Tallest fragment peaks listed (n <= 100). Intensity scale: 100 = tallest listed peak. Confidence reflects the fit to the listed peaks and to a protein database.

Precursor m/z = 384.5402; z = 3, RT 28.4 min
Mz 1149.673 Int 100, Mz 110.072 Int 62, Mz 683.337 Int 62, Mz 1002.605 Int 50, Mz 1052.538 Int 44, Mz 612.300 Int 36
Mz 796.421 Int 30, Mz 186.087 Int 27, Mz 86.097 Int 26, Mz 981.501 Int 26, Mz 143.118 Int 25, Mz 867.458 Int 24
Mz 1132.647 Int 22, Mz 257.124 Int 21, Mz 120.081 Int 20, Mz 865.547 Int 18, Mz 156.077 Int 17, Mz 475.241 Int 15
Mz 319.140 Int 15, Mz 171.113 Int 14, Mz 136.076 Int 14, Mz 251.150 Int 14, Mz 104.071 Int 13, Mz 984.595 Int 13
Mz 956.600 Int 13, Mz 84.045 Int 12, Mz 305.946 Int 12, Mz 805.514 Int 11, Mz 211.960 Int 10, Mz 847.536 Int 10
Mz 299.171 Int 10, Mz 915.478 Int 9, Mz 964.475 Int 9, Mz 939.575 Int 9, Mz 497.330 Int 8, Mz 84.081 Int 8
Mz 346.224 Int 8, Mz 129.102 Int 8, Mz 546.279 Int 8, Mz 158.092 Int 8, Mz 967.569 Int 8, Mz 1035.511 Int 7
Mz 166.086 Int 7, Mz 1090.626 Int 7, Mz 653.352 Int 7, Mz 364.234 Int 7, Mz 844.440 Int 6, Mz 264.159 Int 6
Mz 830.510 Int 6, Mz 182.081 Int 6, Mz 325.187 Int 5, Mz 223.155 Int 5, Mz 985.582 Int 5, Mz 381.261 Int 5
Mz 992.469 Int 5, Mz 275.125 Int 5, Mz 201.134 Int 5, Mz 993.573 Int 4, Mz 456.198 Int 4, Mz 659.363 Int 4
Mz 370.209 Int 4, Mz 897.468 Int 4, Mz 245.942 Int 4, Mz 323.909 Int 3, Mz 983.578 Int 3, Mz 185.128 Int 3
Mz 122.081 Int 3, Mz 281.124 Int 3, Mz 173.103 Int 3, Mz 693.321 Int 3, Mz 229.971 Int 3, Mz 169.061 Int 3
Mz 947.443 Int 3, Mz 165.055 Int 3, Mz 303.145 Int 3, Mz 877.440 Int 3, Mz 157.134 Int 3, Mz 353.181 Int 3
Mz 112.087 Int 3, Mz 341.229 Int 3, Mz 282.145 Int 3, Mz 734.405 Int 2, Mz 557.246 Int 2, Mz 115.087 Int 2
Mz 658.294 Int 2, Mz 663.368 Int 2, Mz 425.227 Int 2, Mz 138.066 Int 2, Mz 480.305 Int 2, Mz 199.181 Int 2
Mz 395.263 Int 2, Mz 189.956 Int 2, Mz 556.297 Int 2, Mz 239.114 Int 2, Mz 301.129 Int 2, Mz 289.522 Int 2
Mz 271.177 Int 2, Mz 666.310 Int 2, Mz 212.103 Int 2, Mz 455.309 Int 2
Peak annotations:
| m/z | ion |
|---|---|
| 156.08 | y1 |
| 319.14 | y2 |
| 475.24 | y3 |
| 612.30 | y4 |
| 683.34 | y5 |
| 796.42 | y6 |
| 867.46 | y7 |
| 981.50 | y8 |
| 1052.54 | y9 |
| 171.11 | b2 |
| 138.07 | y1-H2O |
| 301.13 | y2-H2O |
| 666.31 | y5-NH3 |
| 964.48 | y8-NH3 |
| 1035.51 | y9-NH3 |
| 659.36 | b7-H2O |
| 143.12 | a2 |
| 157.13 | internal AL-CO |
| 158.09 | internal AN-CO |
| 185.13 | internal AL |
| 186.09 | internal AN |
| 257.12 | internal ANA |
| 299.17 | internal NAL |
| 370.21 | internal ANAL |
| 86.10 | Imm-L/I |
| 110.07 | Imm-H |
| 112.09 | Imm-R-NH3 |
| 136.08 | Imm-Y |
Best hit: VANALAHRYH (confident, 99%)
Elemental formula: C51H78N18O13
Calculated monoisotopic mass: 1150.5996 Da
Precursor mass error: -0.7 ppm
Matched intensity: 48%
Neutral mass: 1150.599 Da
Residues the ladder does not order: none
Apparently also in the isolation window: RAIRPPRHF, charge 3, m/z 383.90; its peaks: y1 166.09, y2 303.15, b3 341.23, b4 497.33, y4 556.30, y5 653.35, b7 847.54, b8 984.60, y8 993.57

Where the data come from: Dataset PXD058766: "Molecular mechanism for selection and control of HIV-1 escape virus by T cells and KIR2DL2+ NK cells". Species in the dataset: Homo sapiens and Human immunodeficiency virus 1. Conditions of this sample: strain: CD4.221-C*12:02; material: B lymphoblastoid cells; treatment: HIV-1 NL4-3 PolV472A infection; genotype: virus Pol V472A mutant; time: 3 days post infection; extract: HLA class I peptides (W6/32 immunoprecipitation); fraction: even fraction pool. No enzymatic digestion preceded the measurement of these peptides. The peptides were measured on Q Exactive HF.